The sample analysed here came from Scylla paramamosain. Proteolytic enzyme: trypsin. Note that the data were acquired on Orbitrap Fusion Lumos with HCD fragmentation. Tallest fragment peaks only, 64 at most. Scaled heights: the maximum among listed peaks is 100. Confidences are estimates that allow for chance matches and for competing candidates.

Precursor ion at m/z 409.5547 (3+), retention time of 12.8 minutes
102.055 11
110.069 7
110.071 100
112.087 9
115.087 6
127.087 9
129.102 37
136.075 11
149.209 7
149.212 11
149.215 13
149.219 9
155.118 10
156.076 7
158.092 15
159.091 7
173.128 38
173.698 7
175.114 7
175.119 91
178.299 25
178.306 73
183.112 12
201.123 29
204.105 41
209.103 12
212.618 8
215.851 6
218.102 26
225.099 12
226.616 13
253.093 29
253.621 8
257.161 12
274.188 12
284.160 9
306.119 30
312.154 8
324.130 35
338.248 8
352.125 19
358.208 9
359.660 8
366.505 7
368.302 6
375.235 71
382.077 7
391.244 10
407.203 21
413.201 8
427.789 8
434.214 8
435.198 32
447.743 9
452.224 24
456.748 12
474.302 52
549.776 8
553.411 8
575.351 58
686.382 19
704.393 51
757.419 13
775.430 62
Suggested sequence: KADHAETVTVR
Est. probability: 99%
Mods: none | Chemical formula: C51H87N17O18 | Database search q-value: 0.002 | Precursor neutral mass: 1225.642 Da | Specificity: one end was not made by the enzyme
Annotation:
102.055  immonium E
110.071  immonium H
112.087  immonium R-NH3
158.092  y1-NH3
173.128  int TV-CO
175.119  y1
183.112  b2-NH3
201.123  int TV
209.103  int HA
218.102  b4-NH3++
225.099  int DH-CO
226.616  b4++
253.093  int DH
253.621  b5-NH3++
257.161  y2-NH3
274.188  y2
324.130  int ADH
358.208  y3-NH3
375.235  y3
434.214  b4-H2O
435.198  b4-NH3
447.743  y8-H2O++
452.224  b4
456.748  y8++
474.302  y4
549.776  y10++
575.351  y5
686.382  y6-H2O
704.393  y6
757.419  y7-H2O
775.430  y7